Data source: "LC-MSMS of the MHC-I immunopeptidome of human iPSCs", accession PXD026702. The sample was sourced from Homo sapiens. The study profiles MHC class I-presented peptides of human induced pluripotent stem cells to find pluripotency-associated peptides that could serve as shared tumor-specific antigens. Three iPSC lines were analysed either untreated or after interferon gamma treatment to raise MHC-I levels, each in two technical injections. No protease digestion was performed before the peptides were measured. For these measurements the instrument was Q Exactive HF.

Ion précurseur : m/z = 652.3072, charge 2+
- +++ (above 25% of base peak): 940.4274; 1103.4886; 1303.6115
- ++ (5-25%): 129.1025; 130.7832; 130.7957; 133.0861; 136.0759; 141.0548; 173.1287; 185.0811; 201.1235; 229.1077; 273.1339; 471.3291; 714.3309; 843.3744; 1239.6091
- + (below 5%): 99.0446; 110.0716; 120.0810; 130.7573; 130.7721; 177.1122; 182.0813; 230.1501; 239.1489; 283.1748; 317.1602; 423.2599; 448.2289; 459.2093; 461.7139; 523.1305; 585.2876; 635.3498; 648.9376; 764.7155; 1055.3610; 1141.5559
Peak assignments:
mz,ion
448.23,y3 +SRW
585.29,y4 +H
714.33,y5 +E
843.37,y6 +E
940.43,y7 +P
1103.49,y8 +Y
201.12,b2 +TV
461.71,y7-H2O++
173.13,a2
1303.61,prec
110.07,immonium H
136.08,immonium Y
Best hit: TVYPEEHSRW
Certainty: 99%
PTMs: none | Chemical formula: C59H82N16O18 | Theoretical neutral mass: 1302.5993 Da | Precursor error: +0.4 ppm | Intensity explained: 62% | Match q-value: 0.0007 | Neutral mass: 1302.600 Da